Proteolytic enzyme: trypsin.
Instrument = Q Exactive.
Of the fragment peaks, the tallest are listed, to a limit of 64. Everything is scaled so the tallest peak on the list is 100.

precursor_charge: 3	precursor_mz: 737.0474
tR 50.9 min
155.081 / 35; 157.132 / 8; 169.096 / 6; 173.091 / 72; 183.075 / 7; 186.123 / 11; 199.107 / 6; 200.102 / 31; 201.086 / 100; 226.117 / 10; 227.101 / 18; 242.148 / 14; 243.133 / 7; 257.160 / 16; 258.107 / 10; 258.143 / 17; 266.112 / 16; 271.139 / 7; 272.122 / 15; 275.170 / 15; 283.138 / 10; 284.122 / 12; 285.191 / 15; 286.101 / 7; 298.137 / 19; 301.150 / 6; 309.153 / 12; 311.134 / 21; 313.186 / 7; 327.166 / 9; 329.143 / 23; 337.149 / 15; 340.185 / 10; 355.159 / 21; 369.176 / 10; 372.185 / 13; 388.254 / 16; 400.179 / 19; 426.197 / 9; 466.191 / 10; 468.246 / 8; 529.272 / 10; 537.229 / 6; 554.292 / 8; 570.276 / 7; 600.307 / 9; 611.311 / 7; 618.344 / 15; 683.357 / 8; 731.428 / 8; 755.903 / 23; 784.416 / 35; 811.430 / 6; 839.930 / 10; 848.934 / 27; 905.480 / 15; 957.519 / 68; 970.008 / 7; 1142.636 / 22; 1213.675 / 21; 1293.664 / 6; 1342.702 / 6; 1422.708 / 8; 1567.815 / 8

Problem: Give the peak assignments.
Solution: 275.170 [y2 +QK], 388.254 [y3 +L], 618.344 [y5 +TE], 731.428 [y6 +I], 957.519 [y8 +PE], 1142.636 [y10 +GK], 1213.675 [y11 +A], 1342.702 [y12 +E], 755.903 [y14^2+ +PA], 1567.815 [y15 +G], 784.416 [y15^2+], 848.934 [y16^2+ +E], 905.480 [y17^2+ +I], 201.086 [b2 +AE], 272.122 [b3 +A], 329.143 [b4 +G], 400.179 [b5 +A], 257.160 [y2-H2O], 258.143 [y2-NH3], 839.930 [y16-H2O^2+], 183.075 [b2-H2O], 311.134 [b4-H2O], 173.091 [a2], 301.150 [a4], 372.185 [a5], 155.081 [internal GP], 169.096 [internal PA], 186.123 [internal GK], 199.107 [internal PE-CO], 200.102 [internal AGA], 226.117 [internal GPA], 227.101 [internal PE], 242.148 [internal LQ], 243.133 [internal IE], 258.107 [internal EAG], 266.112 [internal EGP-H2O], 284.122 [internal EGP], 298.137 [internal PAE], 313.186 [internal AGAI], 340.185 [internal PEI], 355.159 [internal EGPA], 369.176 [internal PAEA], 426.197 [internal PAEAG], 554.292 [internal PAEAGK], 570.276 [internal PEITE], 683.357 [internal PEITEL]

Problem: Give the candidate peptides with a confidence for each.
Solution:
  AEAGAIEGPAEAGKPEITELQK | secure